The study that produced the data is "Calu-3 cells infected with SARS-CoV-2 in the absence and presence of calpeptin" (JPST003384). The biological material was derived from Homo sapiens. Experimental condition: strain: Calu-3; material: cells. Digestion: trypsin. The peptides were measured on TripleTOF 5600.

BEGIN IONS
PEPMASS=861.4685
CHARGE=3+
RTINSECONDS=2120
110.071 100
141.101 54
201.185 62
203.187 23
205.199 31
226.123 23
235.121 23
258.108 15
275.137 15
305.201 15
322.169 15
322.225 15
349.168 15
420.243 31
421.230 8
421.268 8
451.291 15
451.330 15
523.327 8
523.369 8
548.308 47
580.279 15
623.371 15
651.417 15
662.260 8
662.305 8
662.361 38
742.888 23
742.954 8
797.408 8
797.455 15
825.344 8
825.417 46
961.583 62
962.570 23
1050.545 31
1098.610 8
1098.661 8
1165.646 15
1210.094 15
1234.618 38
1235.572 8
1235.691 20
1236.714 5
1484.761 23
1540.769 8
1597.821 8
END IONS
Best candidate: [iTRAQ8plex]-DQNYPGAIAIHHPNVAEK[iTRAQ8plex]
Assignment confidence: 90%
Modifications: an iTRAQ 8-plex tag on the N-terminus and an iTRAQ 8-plex tag on K18 | Elemental formula: C101[13C]14H180N32[15N]2O33 | Theoretical neutral mass: 2581.3862 Da | Explained intensity: 34% | Backbone bonds with an ion: 6 of 17 | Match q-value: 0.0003 | Protein match: Protease 1 (P15636) | Location: 343-360 | Protein's organism: Achromobacter lyticus | Measured neutral mass: 2581.384 Da | Stretches of unproven order: N3-Y4, P5-A9, H12-K18
Peak assignments: Imm-H = 110.071, b1 = 420.243, internal PGAIAI = 523.327, b2 = 548.308, b11^2 = 742.888, a4 = 797.408, b4 = 825.417, y7 = 1098.610, b9 = 1234.618, y8 = 1235.691, b11 = 1484.761